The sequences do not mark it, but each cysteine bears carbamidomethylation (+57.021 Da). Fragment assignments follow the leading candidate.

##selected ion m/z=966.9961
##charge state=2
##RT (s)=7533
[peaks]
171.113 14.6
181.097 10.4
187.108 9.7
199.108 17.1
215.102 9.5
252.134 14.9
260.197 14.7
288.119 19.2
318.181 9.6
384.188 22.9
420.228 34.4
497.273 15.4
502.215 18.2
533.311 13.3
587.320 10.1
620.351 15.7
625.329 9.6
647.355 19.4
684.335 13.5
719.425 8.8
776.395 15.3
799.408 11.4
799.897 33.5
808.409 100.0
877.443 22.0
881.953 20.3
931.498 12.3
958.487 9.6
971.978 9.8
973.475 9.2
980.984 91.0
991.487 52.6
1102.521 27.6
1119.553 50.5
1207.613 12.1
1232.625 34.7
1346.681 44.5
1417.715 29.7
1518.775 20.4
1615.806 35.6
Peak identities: 260.197: y2; 420.228: y3; 533.311: y4; 647.355: y5; 776.395: y6; 877.443: y7; 991.487: y8; 1119.553: y9; 1232.625: y10; 1346.681: y11; 1417.715: y12; 1518.775: y13; 1615.806: y14; 808.409: y14^2; 881.953: y15^2; 171.113: b2; 318.181: b3; 587.320: b6; 973.475: y8-18; 1102.521: y9-17; 799.408: y14-18^2; 799.897: y14-17^2; 684.335: b7-17; 958.487: prec-17^2; 181.097: int. PT-18; 199.108: int. PT; 384.188: int. PTAN; 497.273: int. PTANL; 625.329: int. PTANLQ
Best hit: IGFPTANLQNTENLCLK
How sure: 0.99
Not ruled out: none
Mods: only the fixed ones; Formula: C84H137N23O27S; Theoretical neutral mass: 1931.9775 Da; Precursor error: +0.1 ppm; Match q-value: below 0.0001; Taxon: Aquifex aeolicus; Neutral mass: 1931.978 Da; Order not fixed by the main ion series: I1-G2, L16-K17

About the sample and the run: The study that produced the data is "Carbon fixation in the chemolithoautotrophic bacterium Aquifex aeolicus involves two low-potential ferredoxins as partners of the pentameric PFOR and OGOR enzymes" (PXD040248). Sample species: Aquifex aeolicus. For digestion, trypsin was used. Tandem mass spectra were obtained on Q Exactive by means of HCD fragmentation.